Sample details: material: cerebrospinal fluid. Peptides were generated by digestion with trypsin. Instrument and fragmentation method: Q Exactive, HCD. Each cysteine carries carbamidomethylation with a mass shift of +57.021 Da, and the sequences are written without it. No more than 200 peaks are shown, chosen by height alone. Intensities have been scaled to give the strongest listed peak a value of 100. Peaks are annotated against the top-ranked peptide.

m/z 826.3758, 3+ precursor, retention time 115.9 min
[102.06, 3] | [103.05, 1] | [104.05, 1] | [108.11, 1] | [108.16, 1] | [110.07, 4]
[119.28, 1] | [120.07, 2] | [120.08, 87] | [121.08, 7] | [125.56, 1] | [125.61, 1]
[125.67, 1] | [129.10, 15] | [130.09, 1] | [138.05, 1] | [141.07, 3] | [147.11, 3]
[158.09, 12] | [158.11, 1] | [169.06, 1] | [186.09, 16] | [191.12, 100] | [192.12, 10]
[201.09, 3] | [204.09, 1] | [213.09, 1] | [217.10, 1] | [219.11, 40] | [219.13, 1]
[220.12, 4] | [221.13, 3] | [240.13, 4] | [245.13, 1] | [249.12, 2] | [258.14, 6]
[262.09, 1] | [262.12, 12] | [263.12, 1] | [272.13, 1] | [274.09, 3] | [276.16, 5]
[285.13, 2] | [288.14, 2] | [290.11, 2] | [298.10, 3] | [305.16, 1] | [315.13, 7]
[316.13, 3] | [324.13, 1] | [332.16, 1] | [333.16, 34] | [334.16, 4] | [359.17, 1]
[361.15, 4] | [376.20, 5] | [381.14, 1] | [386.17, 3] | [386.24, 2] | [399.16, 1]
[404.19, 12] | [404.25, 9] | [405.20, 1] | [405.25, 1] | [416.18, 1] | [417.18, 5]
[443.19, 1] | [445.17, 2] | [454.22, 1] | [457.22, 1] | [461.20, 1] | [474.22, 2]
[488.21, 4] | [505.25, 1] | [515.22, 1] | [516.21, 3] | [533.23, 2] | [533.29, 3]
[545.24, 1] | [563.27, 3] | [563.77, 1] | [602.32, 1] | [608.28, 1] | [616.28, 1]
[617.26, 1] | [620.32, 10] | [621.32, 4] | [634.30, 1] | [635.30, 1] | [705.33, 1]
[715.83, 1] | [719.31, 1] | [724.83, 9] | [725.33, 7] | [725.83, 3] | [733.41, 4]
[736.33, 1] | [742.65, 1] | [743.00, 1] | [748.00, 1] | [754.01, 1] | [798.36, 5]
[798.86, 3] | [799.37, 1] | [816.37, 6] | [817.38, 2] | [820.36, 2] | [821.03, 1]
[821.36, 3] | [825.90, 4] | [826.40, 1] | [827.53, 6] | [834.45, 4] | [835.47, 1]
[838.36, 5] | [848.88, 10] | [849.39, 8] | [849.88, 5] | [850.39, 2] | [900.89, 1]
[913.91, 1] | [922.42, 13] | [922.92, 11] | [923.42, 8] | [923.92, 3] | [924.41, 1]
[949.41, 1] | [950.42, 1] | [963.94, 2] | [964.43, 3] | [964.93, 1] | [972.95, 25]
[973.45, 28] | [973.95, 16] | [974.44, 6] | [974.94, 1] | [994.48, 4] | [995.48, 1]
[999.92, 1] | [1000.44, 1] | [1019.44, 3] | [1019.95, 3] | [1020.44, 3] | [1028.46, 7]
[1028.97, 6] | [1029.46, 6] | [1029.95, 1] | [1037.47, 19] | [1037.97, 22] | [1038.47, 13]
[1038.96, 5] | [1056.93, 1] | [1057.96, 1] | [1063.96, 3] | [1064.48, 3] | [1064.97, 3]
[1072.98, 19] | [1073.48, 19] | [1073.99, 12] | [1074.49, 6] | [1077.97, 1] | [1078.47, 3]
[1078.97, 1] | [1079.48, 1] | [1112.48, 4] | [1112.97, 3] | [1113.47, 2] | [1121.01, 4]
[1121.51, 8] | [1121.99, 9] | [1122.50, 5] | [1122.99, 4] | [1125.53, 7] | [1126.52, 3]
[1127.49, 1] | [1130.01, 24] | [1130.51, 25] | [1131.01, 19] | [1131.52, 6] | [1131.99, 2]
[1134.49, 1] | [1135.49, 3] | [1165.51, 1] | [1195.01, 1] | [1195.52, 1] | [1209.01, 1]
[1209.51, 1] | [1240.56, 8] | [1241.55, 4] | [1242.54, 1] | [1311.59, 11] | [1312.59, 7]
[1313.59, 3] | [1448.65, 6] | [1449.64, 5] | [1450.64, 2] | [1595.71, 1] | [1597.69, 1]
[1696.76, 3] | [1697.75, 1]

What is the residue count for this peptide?
Peptide length = 21 residues.

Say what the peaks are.
102.06 → imm E
104.05 → imm M
110.07 → imm H
120.08 → imm F
121.08 → imm F M+1
129.10 → y1-H2O
130.09 → y1-NH3
147.11 → y1
158.09 → int(NA-CO)
186.09 → int(NA)
191.12 → a2
192.12 → a2 M+1
201.09 → int(AE)
219.11 → b2
220.12 → b2 M+1
221.13 → int(TF-CO)
249.12 → int(TF)
258.14 → y2-H2O
262.12 → int(FN)
263.12 → int(FN) M+1
276.16 → y2
285.13 → int(FH)
305.16 → a3
315.13 → int(NAE)
316.13 → int(NAE) M+1
324.13 → int(HAD)
333.16 → b3
334.16 → b3 M+1
376.20 → a4
386.24 → y3-H2O
404.19 → b4
404.25 → y3
405.20 → b4 M+1
416.18 → int(NAET)
457.22 → int(TFHA)
474.22 → int(SEKE)
515.22 → b5-H2O
516.21 → b5-NH3
533.23 → b5
533.29 → y4
563.27 → y9(2+)
563.77 → y9(2+) M+1
602.32 → y5-H2O
616.28 → b6-H2O
617.26 → b6-NH3
620.32 → y5
621.32 → y5 M+1
715.83 → y12-H2O(2+)
724.83 → y12(2+)
725.33 → y12(2+) M+1
725.83 → y12(2+) M+2
733.41 → y6
798.36 → y13(2+)
798.86 → y13(2+) M+1
799.37 → y13(2+) M+2
820.36 → p-H2O(3+)
848.88 → y14(2+)
849.39 → y14(2+) M+1
913.91 → y15-NH3(2+)
922.42 → y15(2+)
922.92 → y15(2+) M+1
923.42 → y15(2+) M+2
923.92 → y15(2+) M+3
963.94 → y16-H2O(2+)
964.43 → y16-NH3(2+)
964.93 → y16-NH3(2+) M+1
972.95 → y16(2+)
973.45 → y16(2+) M+1
973.95 → y16(2+) M+2
994.48 → y8
995.48 → y8 M+1
1028.46 → y17-H2O(2+)
1028.97 → y17-H2O(2+) M+1
1037.47 → y17(2+)
1037.97 → y17(2+) M+1
1038.47 → y17(2+) M+2
1038.96 → y17(2+) M+3
1064.48 → y18-NH3(2+)
1064.97 → y18-NH3(2+) M+1
1072.98 → y18(2+)
1073.48 → y18(2+) M+1
1073.99 → y18(2+) M+2
1074.49 → y18(2+) M+3
1121.01 → y19-H2O(2+)
1121.51 → y19-H2O(2+) M+1
1125.53 → y9
1130.01 → y19(2+)
1130.51 → y19(2+) M+1
1131.01 → y19(2+) M+2
1131.52 → y19(2+) M+3
1195.01 → y20-NH3(2+)
1195.52 → y20-NH3(2+) M+1
1240.56 → y10
1241.55 → y10 M+1
1242.54 → y10 M+2
1311.59 → y11
1312.59 → y11 M+1
1313.59 → y11 M+2
1448.65 → y12
1595.71 → y13
1696.76 → y14
1697.75 → y14 M+1

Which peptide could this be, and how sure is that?
AFNAETFTFHADMCTLSEKEK
ID confidence: almost certain, 99%